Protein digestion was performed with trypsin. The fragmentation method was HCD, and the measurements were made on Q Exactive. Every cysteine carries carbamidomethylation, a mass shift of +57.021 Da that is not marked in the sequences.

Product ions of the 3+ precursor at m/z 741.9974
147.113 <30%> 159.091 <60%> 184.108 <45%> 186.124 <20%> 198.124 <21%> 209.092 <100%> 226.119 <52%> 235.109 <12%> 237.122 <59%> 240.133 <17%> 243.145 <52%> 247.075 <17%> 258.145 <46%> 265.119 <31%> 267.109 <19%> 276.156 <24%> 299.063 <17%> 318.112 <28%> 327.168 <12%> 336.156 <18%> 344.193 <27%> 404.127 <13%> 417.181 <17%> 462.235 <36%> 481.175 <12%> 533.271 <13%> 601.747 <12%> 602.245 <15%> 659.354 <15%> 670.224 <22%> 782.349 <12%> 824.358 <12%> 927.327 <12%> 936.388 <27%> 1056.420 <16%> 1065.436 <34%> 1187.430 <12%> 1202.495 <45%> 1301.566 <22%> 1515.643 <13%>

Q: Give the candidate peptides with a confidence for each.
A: NKTYAMDVVHECNEAWEK
Confidence in the match: 0.99
Not ruled out: none in contention

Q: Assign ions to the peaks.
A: 147.113 y1 | 159.091 imm W | 226.119 b2-NH3 | 235.109 internal YA | 237.122 internal TY-CO | 243.145 b2 | 247.075 internal MD | 258.145 y2-H2O | 265.119 internal TY | 267.109 internal HE | 276.156 y2 | 318.112 internal AMD | 327.168 b3-NH3 | 336.156 internal TYA | 344.193 b3 | 417.181 internal AMDV | 462.235 y3 | 481.175 internal YAMD | 533.271 y4 | 601.747 y9(2+) | 602.245 y9(2+)+i | 824.358 b7 | 936.388 y7 | 1065.436 y8 | 1202.495 y9 | 1301.566 y10 | 1515.643 y12

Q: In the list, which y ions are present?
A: y1, y2, y3, y4, y7, y8, y9, y10 and y12.

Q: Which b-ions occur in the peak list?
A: b2, b3 and b7.

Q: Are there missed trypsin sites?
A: 1 in total, after K2.